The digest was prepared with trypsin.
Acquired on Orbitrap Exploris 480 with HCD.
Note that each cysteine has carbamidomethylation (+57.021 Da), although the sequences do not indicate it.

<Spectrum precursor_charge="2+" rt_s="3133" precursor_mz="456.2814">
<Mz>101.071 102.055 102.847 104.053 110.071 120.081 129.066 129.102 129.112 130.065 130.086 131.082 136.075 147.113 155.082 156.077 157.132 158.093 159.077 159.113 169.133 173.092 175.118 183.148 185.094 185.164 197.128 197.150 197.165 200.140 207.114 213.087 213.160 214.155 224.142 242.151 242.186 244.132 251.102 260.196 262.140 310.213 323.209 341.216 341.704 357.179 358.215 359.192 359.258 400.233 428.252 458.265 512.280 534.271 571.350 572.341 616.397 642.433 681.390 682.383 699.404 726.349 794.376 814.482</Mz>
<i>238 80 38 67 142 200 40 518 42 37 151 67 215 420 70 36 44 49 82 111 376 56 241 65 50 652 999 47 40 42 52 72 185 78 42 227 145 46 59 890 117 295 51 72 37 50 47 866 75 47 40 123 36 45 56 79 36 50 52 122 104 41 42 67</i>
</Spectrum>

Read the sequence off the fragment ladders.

The neutral mass of the precursor (m/z 456.2814, 2+) is 910.548 Da.

y ions in order from the C-terminus, measured from water plus a proton (19.018):
y1 147.113: +128.095 = K
y2 262.140: +115.027 = D
y3 359.192: +97.052 = P
y4 458.265: +99.073 = V
y5 571.350: +113.085 = L/I
y6 699.404: +128.054 = Q
Remainder from the last y ion to MH+: 212.15 = a gap (could be L/I + V, in either order)

Start at 1.007 (a proton) and follow the b series from the N-terminus:
b2 213.160: +212.153 = a gap (could be L/I + V, in either order)
b3 341.216: +128.056 = Q

From these steps alone: {212.153}QLVPDK. Each L may be isoleucine.

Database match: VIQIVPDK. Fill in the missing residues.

The gap of 212.153 is VI, calculated 212.152.
Total: 910.549 Da calculated, 910.548 Da from the precursor.

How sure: 99%
Peak identities:
101.071 → Imm-Q
129.102 → y1-18
130.086 → y1-17
147.113 → y1
185.164 → a2
213.160 → b2
244.132 → y2-18
262.140 → y2
310.213 → IVP internal
323.209 → b3-18
341.216 → b3
359.192 → y3
458.265 → y4
571.350 → y5
681.390 → y6-18
682.383 → y6-17
699.404 → y6